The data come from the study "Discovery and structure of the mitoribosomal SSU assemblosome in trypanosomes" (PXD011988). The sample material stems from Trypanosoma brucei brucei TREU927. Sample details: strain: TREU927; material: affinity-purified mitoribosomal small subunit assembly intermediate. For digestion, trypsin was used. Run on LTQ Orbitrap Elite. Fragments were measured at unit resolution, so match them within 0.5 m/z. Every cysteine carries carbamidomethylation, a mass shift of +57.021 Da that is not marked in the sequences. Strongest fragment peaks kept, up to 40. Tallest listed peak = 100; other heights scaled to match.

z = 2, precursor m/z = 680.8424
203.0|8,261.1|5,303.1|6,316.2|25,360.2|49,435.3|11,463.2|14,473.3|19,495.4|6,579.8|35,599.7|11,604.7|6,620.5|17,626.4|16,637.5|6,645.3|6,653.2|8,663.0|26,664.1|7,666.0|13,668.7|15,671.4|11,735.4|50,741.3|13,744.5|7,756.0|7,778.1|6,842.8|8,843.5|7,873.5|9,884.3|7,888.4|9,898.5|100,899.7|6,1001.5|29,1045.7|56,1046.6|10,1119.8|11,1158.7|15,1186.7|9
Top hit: AMLFYDFLGQR
Posterior probability: 99%
Alternatives: none found
PTMs: none | Monoisotopic mass: 1359.6645 Da | Precursor mass error: +4.2 ppm | Share of listed intensity explained: 73% | Cleavages seen: 10 of 10 | Protein's organism: Trypanosoma brucei | Precursor neutral mass: 1359.670 Da | Order taken from the database: none
Fragment annotation: 203.0 = b2 | 303.1 = y2 | 316.2 = b3 | 360.2 = y3 | 435.3 = a4 | 463.2 = b4 | 473.3 = y4 | 579.8 = y9^2+ | 620.5 = y5 | 626.4 = b5 | 645.3 = y10^2+ | 735.4 = y6 | 741.3 = b6 | 888.4 = b7 | 898.5 = y7 | 1001.5 = b8 | 1045.7 = y8 | 1046.6 = y8 isotope | 1158.7 = y9 | 1186.7 = b10